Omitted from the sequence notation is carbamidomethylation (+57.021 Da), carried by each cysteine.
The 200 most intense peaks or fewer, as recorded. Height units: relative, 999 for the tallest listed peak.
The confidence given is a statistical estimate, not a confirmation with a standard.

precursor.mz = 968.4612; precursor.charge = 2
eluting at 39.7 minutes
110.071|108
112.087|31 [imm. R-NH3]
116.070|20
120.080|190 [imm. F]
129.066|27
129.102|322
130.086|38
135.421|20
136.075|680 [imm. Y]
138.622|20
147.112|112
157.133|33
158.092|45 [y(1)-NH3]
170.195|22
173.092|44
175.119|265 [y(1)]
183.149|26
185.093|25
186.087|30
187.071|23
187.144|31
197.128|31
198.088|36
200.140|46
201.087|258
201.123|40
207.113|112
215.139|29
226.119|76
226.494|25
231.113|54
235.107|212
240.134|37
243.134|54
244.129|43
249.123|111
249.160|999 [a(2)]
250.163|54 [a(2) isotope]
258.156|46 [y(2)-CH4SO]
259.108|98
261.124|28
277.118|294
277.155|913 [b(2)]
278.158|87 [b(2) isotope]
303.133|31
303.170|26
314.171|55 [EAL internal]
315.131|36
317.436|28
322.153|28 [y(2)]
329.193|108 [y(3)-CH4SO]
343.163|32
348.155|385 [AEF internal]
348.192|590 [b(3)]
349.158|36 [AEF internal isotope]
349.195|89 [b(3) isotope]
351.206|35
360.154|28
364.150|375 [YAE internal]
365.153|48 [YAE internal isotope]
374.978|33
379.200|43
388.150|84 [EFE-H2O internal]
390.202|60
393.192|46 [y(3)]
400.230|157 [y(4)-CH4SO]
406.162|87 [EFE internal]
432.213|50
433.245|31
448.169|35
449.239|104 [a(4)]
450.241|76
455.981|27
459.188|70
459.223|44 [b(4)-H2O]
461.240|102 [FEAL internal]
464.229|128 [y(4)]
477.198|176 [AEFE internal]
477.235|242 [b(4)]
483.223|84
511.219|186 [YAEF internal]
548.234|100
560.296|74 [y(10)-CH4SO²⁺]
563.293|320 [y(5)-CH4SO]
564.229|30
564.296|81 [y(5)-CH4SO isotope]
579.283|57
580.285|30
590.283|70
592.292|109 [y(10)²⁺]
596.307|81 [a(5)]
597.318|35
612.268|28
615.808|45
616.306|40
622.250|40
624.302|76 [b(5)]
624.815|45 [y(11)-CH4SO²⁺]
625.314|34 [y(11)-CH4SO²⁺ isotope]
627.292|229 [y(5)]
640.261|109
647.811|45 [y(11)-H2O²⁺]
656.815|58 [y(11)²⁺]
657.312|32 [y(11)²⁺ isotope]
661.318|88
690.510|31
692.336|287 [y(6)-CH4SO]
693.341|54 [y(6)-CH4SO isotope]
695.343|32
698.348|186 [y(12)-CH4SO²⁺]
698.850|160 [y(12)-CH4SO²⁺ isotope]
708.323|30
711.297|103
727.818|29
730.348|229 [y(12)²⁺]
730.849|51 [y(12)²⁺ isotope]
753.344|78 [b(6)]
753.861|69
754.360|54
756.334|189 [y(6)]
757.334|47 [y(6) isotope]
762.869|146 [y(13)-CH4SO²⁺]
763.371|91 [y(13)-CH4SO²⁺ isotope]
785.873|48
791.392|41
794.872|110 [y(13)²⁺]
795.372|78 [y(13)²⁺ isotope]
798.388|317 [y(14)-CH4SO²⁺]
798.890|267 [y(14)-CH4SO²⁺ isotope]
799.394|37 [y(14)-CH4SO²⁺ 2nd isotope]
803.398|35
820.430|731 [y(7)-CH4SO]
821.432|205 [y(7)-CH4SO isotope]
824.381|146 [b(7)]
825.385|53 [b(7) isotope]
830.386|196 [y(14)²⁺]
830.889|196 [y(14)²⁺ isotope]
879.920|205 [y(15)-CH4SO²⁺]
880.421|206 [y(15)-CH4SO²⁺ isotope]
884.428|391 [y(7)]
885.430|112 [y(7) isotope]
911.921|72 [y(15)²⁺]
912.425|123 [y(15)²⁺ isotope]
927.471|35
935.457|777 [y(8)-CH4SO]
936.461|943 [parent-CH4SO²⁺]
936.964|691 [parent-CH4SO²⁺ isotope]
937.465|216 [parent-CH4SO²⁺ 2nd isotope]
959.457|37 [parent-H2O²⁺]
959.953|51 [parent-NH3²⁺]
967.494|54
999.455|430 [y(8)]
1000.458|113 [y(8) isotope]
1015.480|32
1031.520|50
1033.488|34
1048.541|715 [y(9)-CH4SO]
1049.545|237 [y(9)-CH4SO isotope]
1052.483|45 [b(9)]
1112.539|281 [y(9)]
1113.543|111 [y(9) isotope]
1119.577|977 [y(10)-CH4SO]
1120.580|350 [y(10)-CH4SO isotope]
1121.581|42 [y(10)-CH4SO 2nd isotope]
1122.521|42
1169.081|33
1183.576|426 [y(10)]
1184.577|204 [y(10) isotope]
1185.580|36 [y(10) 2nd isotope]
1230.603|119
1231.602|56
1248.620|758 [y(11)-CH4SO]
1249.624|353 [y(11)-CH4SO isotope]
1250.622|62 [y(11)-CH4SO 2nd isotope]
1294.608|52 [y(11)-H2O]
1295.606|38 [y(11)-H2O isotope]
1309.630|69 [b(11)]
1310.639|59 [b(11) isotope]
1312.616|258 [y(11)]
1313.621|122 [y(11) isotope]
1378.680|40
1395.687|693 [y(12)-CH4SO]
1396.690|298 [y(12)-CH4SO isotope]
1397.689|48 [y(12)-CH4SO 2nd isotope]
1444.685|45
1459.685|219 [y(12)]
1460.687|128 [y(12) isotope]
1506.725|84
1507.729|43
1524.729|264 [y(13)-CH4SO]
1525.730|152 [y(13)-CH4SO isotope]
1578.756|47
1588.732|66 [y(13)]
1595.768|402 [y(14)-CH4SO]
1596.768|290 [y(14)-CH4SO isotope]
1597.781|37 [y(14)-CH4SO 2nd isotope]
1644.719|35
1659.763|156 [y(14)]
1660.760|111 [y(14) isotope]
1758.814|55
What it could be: {"IYAEFEALDKEYAAM(+15.99)R": 0.99}
Formula: C87H130N20O28S; Monoisotopic mass: 1934.9084 Da; Precursor error: -0.3 ppm; Cleavages seen: 15 of 15

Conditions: The origin of the sample is Prevotella intermedia ATCC 25611 = DSM 20706. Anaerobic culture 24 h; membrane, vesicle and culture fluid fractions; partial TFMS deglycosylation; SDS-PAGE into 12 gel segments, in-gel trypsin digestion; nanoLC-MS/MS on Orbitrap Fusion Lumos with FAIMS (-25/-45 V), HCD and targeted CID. The sample: strain: ATCC 25611; medium: brain-heart infusion and tryptic soy broth with hemin, vitamin K and cysteine; time: 24 h growth. Protein cleavage by trypsin. Acquisition was done on Orbitrap Fusion Lumos.